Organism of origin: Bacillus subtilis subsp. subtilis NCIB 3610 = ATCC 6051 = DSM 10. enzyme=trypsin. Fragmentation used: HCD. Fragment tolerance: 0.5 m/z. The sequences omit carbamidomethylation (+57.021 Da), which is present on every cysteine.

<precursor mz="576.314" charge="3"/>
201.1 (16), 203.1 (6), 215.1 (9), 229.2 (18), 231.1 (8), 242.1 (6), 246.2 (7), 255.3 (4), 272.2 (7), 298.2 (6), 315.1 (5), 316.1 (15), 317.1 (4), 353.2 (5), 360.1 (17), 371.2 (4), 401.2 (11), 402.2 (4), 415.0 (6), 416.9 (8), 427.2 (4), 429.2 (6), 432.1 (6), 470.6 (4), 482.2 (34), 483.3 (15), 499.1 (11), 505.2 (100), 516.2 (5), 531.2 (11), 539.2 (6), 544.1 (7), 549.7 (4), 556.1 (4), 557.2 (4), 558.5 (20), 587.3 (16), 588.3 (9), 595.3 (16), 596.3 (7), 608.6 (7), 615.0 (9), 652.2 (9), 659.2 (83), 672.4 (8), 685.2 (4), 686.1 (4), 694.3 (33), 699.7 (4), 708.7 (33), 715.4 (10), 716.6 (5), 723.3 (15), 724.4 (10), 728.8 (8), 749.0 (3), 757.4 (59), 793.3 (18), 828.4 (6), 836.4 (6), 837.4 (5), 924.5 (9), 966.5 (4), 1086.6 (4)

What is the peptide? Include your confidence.
DVPVTEEELKADLLR
Match confidence: firm
Not ruled out: -

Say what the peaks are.
y13 3+ = 505.2, y11 2+ = 659.2, y13 2+ = 757.4, y12 2+ = 708.7, y3 2+ = 201.1, y5 = 587.3, y3 = 401.2, y4-NH3 or y13-H2O 3+ = 499.1, y6 = 715.4, b2 = 215.1, y10 2+ = 608.6, y7 2+ = 415.0, y7 = 828.4, y4 = 516.2, y3 13C = 402.2, y9 = 1086.6